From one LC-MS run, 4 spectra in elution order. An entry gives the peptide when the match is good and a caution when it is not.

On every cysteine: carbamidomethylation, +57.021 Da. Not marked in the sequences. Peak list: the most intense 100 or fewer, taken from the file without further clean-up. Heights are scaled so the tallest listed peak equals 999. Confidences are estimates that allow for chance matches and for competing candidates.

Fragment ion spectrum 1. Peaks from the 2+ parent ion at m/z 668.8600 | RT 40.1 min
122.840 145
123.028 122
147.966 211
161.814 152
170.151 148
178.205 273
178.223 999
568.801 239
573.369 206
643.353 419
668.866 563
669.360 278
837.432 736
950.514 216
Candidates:
- TVWLGHPEK(gg)R, probability 90%
Explained intensity: 34%
Peaks accounted for:
- y8 2+, 568.801
- y4, 643.353
- y6, 837.432
- y7, 950.514

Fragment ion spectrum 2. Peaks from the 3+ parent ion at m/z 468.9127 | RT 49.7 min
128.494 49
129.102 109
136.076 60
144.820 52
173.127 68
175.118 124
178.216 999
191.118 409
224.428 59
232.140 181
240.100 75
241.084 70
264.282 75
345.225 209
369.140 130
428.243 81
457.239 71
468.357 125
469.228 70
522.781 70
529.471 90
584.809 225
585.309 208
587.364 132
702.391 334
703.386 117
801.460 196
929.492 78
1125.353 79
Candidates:
- AFQEQVDK(gg)LGR, probability 99%
Explained intensity: 46%
Peaks accounted for:
- y1, 175.118
- a2, 191.118
- y2, 232.140
- y3, 345.225
- int VDK(gg), 457.239
- y9-H2O 2+, 584.809
- y9-H2O 2+ isotope, 585.309
- y4, 587.364
- y5, 702.391
- y6, 801.460

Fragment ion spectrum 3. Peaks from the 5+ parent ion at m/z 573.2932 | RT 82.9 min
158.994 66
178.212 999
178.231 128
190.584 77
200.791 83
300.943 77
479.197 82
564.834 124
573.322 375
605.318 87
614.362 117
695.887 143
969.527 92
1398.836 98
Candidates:
- KVEEVLEEEEEEYVVEK(gg)VLDRR, probability 60%
Peaks accounted for:
- y8 2+, 564.834
- y9 2+, 614.362
- y10 2+, 695.887

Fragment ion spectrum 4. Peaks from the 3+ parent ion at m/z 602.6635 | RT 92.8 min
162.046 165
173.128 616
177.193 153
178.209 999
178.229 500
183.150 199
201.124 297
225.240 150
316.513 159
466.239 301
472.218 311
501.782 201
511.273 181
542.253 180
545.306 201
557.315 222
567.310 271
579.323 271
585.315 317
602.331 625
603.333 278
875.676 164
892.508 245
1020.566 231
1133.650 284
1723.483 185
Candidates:
- SLEETIIQK(gg)AISGFR, probability 90%
Explained intensity: 34%
Peaks accounted for:
- a2, 173.128
- b2, 201.124
- y4, 466.239
- y8-H2O 2+, 501.782
- b5-H2O, 542.253
- y5, 579.323
- y7, 892.508
- y8, 1020.566
- y9, 1133.650

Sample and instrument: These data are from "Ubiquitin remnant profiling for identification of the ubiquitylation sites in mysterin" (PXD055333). Sample organism: Homo sapiens. Recorded for this sample: strain: HEK293T; material: cells; genotype: mysterin RING finger and ATPase mutant (H4014N/K2426A/K2775A) overexpression; extract: K-ε-GG ubiquitin remnant peptide enrichment. The digesting enzyme was trypsin. Setup: Orbitrap Fusion Lumos, HCD.